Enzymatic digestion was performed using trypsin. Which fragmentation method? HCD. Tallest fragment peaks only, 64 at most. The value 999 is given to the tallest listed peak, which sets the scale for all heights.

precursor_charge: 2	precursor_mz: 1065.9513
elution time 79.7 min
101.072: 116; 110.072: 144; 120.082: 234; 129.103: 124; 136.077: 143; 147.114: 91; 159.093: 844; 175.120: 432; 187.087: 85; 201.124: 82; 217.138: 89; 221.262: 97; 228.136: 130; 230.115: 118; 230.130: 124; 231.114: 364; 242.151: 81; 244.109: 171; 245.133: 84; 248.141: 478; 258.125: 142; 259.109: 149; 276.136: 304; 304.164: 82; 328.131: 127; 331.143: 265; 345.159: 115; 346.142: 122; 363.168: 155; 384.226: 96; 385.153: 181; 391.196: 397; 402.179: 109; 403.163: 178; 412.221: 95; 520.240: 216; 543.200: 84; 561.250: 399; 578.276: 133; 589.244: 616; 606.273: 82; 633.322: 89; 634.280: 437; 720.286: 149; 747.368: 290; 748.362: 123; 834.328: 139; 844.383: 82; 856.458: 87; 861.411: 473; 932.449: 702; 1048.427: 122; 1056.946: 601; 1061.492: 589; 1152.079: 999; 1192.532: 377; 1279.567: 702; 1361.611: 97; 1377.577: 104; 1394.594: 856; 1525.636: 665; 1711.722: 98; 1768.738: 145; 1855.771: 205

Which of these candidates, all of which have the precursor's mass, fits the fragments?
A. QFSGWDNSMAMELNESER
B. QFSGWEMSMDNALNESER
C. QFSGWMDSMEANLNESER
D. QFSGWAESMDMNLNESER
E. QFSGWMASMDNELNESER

Option C.

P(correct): 0.99
Identified fragments: 101.072 a1, 120.082 immonium F, 159.093 immonium W, 175.120 y1, 228.136 int. NL, 244.109 int. GW, 248.141 a2, 258.125 b2-H2O, 259.109 b2-NH3, 276.136 b2, 304.164 y2, 331.143 int. SGW, 345.159 b3-H2O, 346.142 b3-NH3, 363.168 b3, 391.196 y3, 402.179 b4-H2O, 403.163 b4-NH3, 520.240 y4, 578.276 a5, 589.244 b5-NH3, 606.273 b5, 634.280 y5, 720.286 b6-NH3, 747.368 y6, 834.328 b7-H2O, 844.383 y7-NH3, 861.411 y7, 932.449 y8, 1056.946 precursor-H2O++, 1061.492 y9, 1192.532 y10, 1279.567 y11, 1377.577 y12-NH3, 1394.594 y12, 1525.636 y13, 1711.722 y14, 1768.738 y15, 1855.771 y16